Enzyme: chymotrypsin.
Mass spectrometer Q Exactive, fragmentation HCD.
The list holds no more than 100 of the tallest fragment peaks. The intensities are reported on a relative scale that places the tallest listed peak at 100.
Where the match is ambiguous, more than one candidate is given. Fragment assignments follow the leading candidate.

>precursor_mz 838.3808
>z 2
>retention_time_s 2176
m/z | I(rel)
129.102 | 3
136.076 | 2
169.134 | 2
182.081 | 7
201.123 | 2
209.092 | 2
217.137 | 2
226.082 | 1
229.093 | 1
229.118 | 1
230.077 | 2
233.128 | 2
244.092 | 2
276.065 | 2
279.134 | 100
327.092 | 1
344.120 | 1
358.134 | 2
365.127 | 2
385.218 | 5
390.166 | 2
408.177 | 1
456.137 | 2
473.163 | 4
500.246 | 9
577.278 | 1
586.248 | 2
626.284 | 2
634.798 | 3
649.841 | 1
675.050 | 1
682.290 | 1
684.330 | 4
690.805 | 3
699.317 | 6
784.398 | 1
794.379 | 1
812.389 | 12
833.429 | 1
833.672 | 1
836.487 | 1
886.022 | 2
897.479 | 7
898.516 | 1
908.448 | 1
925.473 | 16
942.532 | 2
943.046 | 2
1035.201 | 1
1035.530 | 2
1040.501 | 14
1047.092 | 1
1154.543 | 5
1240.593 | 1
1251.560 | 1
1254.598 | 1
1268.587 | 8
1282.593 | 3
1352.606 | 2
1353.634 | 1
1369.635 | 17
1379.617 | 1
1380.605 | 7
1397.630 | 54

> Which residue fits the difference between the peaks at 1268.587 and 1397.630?
Here the gap is 129.043, a match for glutamate (E) with its residue mass of 129.043.

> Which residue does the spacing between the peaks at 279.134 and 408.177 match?
The interval measures 129.043 and matches glutamate (E), residue mass 129.043.

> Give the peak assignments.
| m/z | ion |
|---|---|
| 182.081 | y1+ +Y |
| 279.134 | y2+ +P |
| 408.177 | y3+ +E |
| 229.118 | b2+ +DL |
| 385.218 | b3+ +R |
| 500.246 | b4+ +D |
| 684.330 | b6+ +PS |
| 812.389 | b7+ +Q |
| 925.473 | b8+ +I |
| 1040.501 | b9+ +D |
| 1154.543 | b10+ +N |
| 1268.587 | b11+ +N |
| 634.798 | b11++ |
| 1397.630 | b12+ +E |
| 699.317 | b12++ |
| 390.166 | y3-H2O+ |
| 794.379 | b7-H2O+ |
| 908.448 | b8-NH3+ |
| 1251.560 | b11-NH3+ |
| 626.284 | b11-NH3++ |
| 1379.617 | b12-H2O+ |
| 1380.605 | b12-NH3+ |
| 690.805 | b12-NH3++ |
| 201.123 | a2+ |
| 784.398 | a7+ |
| 897.479 | a8+ |
| 1240.593 | a11+ |
| 1369.635 | a12+ |
| 226.082 | internal NE-H2O |
| 229.093 | internal NN |
| 230.077 | internal DN |
| 244.092 | internal NE |
| 344.120 | internal DNN |
| 358.134 | internal NNE |
| 473.163 | internal DNNE |
| 136.076 | imm Y |

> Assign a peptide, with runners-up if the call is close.
DLRDPSQIDNNEPY (99%)

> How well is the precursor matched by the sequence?
Expected m/z 838.3815; deviation -0.9 ppm.

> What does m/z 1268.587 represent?
The peak at m/z 1268.587 is b11+: the first 11 residues (DLRDPSQIDNN), charge 1+.

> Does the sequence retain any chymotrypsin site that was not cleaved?
1 altogether: after L2.

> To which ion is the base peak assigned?
The ion observed at m/z 279.134 is y2+. It represents the last 2 residues (PY), charge 1+.